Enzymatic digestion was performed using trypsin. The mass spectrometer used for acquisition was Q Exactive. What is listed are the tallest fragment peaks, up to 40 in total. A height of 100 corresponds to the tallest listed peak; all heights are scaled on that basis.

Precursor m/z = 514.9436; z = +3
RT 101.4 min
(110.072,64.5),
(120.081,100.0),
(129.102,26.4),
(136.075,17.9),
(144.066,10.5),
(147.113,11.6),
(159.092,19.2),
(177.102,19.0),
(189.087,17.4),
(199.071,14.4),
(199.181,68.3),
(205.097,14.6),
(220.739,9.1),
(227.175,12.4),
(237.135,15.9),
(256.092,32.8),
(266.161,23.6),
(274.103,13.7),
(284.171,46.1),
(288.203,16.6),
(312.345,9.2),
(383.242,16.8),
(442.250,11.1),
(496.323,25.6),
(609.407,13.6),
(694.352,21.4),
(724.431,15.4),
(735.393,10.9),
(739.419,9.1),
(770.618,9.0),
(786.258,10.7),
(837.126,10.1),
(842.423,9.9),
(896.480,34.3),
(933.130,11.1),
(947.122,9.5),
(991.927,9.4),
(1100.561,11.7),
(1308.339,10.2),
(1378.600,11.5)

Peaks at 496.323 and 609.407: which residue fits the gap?
The gap comes to 113.084. The residue that fits is leucine or isoleucine (L/I), residue mass 113.084.

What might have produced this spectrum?
LLDTGFGDDLLVHK
ID confidence: very high
Alternatives: none found

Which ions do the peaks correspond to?
147.113 = y1; 284.171 = y2; 383.242 = y3; 496.323 = y4; 609.407 = y5; 724.431 = y6; 896.480 = y8; 1100.561 = y10; 227.175 = b2; 129.102 = y1-H2O; 266.161 = y2-H2O; 199.181 = a2; 177.102 = GF-CO internal; 205.097 = GF internal; 237.135 = VH internal; 256.092 = DTG-H2O internal; 274.103 = DTG internal; 110.072 = Imm-H; 120.081 = Imm-F

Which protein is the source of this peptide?
Starch-binding domain-containing protein 1 (stbd1, A0A671W389), residues 1197 to 1210.

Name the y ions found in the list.
y1, y2, y3, y4, y5, y6, y8 and y10.

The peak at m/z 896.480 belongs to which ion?
Ion y8 is the peak at m/z 896.480: the last 8 residues (GDDLLVHK), charge 1+.